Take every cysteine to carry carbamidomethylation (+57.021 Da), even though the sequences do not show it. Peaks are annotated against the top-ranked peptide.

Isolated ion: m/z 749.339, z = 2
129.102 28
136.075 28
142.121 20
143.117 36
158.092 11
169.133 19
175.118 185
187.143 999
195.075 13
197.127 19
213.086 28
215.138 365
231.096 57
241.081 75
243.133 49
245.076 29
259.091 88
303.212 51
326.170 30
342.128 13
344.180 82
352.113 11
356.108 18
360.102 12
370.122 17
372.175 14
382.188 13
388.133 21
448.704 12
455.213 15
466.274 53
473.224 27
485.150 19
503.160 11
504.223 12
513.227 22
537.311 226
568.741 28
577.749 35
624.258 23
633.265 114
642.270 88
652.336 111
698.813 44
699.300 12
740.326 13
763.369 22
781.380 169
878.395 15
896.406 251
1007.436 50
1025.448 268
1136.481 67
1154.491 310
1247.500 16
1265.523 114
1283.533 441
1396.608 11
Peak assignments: 175.118 y1 +R, 303.212 y2 +K, 466.274 y3 +Y, 537.311 y4 +A, 652.336 y5 +D, 781.380 y6 +E, 896.406 y7 +D, 448.704 y7++, 1025.448 y8 +E, 513.227 y8++, 1154.491 y9 +E, 577.749 y9++, 1283.533 y10 +E, 642.270 y10++, 1396.608 y11 +L, 698.813 y11++, 215.138 b2 +TL, 344.180 b3 +E, 473.224 b4 +E, 158.092 y1-NH3, 763.369 y6-H2O, 382.188 y6-H2O++, 878.395 y7-H2O, 1007.436 y8-H2O, 504.223 y8-H2O++, 1136.481 y9-H2O, 568.741 y9-H2O++, 1265.523 y10-H2O, 633.265 y10-H2O++, 197.127 b2-H2O, 326.170 b3-H2O, 455.213 b4-H2O, 187.143 a2, 740.326 p-H2O++, 231.096 internal-EE-CO, 241.081 internal-EE-H2O, 243.133 internal-LE, 245.076 internal-ED, 259.091 internal-EE, 360.102 internal-DED, 370.122 internal-EEE-H2O, 372.175 internal-LEE, 388.133 internal-EEE, 503.160 internal-EEED, 136.075 immonium Y
Plausible peptides: {"TLEEEDEDAYKR": 0.99}
Molecular formula: C62H96N16O27
Theoretical neutral mass: 1496.6631 Da
Bond coverage: 11 of 11
Measured neutral mass: 1496.663 Da
Order not shown by the fragments: none

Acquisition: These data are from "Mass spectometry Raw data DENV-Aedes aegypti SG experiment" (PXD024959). Species listed for the study: Aedes aegypti and Dengue virus. Protease for the digest: trypsin.